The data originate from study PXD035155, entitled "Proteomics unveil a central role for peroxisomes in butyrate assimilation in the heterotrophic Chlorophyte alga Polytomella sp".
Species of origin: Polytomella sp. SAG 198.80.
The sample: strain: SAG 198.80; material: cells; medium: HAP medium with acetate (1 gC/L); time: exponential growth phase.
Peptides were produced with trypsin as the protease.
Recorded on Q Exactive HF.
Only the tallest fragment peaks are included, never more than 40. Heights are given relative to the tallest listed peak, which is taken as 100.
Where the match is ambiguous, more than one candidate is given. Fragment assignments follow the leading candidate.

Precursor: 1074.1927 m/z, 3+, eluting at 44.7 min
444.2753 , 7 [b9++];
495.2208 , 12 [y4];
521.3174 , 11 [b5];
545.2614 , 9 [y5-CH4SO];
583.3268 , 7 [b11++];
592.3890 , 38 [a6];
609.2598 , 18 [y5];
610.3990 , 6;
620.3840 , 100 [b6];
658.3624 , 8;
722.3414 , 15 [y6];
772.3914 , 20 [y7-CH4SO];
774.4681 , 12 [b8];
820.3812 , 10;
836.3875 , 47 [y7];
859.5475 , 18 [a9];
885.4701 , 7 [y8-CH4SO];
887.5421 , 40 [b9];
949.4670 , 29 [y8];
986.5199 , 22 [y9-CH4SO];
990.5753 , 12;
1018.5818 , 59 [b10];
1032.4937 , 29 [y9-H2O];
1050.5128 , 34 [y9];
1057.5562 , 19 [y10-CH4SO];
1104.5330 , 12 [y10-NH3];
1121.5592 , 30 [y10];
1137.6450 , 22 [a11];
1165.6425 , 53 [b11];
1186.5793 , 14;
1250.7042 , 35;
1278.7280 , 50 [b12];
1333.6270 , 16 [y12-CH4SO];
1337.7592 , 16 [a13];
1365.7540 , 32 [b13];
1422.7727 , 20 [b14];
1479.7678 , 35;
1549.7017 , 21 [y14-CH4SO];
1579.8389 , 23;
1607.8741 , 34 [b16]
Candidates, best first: {"RVPPAVPGIMFLSGGQSEM(ox)EATLNLNSM(ox)NK": "99%"}
Chemical formula: C137H226N38O45S3 | Calculated monoisotopic mass: 3219.5726 Da | Share of listed intensity explained: 86% | Backbone bonds with an ion: 17 of 29 | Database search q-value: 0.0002 | Protein match: Fructose-bisphosphate aldolase (PPAR00522_LOCUS4779, A0A7S0USX9) | Precursor neutral mass: 3219.556 Da | Order not fixed by the main ion series: R1-A5, P7-G8, G15-Q16, S17-E20, S27-K30